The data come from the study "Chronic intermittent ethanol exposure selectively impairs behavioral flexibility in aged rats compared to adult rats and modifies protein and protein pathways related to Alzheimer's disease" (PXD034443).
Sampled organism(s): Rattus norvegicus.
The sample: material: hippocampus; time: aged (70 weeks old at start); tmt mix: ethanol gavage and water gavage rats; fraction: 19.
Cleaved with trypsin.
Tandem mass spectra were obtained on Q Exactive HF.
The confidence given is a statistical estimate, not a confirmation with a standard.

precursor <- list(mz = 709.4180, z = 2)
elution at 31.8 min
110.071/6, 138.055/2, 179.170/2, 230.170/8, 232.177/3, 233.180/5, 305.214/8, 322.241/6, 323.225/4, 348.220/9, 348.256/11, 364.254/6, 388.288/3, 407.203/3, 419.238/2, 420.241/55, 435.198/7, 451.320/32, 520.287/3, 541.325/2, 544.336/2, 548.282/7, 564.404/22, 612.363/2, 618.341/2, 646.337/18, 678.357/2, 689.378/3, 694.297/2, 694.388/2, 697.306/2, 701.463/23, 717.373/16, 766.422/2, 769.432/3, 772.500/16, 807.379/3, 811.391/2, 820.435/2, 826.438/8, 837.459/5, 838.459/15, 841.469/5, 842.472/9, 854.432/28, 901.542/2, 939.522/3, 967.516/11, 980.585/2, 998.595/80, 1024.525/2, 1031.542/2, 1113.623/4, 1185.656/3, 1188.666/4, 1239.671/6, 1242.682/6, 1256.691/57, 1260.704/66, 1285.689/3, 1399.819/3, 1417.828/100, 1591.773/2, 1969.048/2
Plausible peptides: {"[TMTpro]-DPEAHIK[TMTpro]": 0.99}
Explained intensity: 61% | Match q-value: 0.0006
Annotated peaks:
- Imm-H, 110.07
- cleaved tag, 305.21
- b1, 420.24
- internal PEAH, 435.20
- y1, 451.32
- internal PEAHI, 548.28
- y2, 564.40
- a3, 618.34
- b3, 646.34
- a4, 689.38
- y3, 701.46
- b4, 717.37
- y4, 772.50
- a5, 826.44
- b5, 854.43
- y5, 901.54
- a6, 939.52
- b6, 967.52
- y6-H2O, 980.59
- y6, 998.60
- p, 1417.83